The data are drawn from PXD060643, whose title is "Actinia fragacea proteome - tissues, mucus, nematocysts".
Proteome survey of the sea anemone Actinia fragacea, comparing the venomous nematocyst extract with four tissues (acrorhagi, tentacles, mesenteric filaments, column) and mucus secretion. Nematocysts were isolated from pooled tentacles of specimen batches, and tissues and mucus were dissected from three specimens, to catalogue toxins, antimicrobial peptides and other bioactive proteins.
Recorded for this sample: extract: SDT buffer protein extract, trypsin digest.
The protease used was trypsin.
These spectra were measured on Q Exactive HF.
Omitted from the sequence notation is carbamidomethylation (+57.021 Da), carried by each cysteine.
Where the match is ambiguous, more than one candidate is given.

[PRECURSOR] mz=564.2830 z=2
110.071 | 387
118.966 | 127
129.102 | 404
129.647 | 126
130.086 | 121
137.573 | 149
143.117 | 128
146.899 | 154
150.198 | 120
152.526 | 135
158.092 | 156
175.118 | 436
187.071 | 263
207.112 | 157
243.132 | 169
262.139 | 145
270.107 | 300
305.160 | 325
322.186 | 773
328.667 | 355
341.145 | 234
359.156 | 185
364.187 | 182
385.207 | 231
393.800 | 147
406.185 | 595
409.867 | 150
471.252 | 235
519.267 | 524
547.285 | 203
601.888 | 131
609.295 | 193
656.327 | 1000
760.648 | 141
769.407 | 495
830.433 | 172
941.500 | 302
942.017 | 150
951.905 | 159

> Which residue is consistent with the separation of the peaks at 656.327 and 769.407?
The spacing comes out at 113.080. That corresponds to leucine or isoleucine (L/I), residue mass 113.084.

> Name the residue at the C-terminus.
R = arginine.

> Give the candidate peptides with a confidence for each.
GETALHIACR 99%

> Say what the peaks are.
110.071 -> imm(H), 158.092 -> y1-NH3, 175.118 -> y1, 187.071 -> b2, 270.107 -> b3-H2O, 322.186 -> internal-ALH, 328.667 -> y5^2, 341.145 -> b4-H2O, 359.156 -> b4, 385.207 -> y6^2, 406.185 -> y3, 471.252 -> y8^2, 519.267 -> y4, 609.295 -> b6, 656.327 -> y5, 769.407 -> y6, 941.500 -> y8

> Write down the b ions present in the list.
b2, b4 and b6.